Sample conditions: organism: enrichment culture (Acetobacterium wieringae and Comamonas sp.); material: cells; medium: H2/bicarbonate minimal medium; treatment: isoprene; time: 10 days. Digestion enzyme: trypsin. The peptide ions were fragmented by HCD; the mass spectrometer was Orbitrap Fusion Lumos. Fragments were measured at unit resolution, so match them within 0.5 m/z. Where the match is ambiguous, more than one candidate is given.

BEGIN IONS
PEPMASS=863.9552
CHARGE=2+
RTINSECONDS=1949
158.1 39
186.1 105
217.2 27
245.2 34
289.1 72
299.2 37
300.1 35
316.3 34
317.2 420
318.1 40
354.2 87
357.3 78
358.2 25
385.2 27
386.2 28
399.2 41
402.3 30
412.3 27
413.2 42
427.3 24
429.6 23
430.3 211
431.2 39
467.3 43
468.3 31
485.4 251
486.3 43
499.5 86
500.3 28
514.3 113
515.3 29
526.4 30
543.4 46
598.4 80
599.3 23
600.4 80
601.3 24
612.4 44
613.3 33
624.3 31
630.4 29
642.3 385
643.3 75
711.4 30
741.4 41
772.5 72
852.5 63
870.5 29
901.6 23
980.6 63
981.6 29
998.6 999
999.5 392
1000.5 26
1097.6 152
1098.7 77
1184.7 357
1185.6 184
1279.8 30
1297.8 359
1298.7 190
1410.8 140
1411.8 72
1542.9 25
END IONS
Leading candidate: NAMILSVPEGDDKPLK - 99%
Modified residues: none
Chemical formula: C75H127N19O25S
Precursor error: -0.7 ppm
Cleavages seen: 11 of 15
Neutral mass: 1725.896 Da
Residues whose order the peaks leave open: N1-A2, G10-D11, P14-K16
Identified fragments:
  158.1 a2
  186.1 b2
  289.1 a3
  299.2 b3-H2O
  317.2 b3
  357.3 y3
  358.2 y3 isotope
  402.3 a4
  412.3 b4-H2O
  413.2 b4-NH3
  430.3 b4
  431.2 b4 isotope
  467.3 y4-H2O
  485.4 y4
  486.3 y4 isotope
  526.4 b5-NH3
  543.4 b5
  600.4 y5
  601.3 y5 isotope
  612.4 b6-H2O
  630.4 b6
  711.4 b7-H2O
  772.5 y7
  901.6 y8
  980.6 y9-H2O
  998.6 y9
  999.5 y9 isotope
  1097.6 y10
  1098.7 y10 isotope
  1184.7 y11
  1185.6 y11 isotope
  1279.8 y12-H2O
  1297.8 y12
  1298.7 y12 isotope
  1410.8 y13
  1411.8 y13 isotope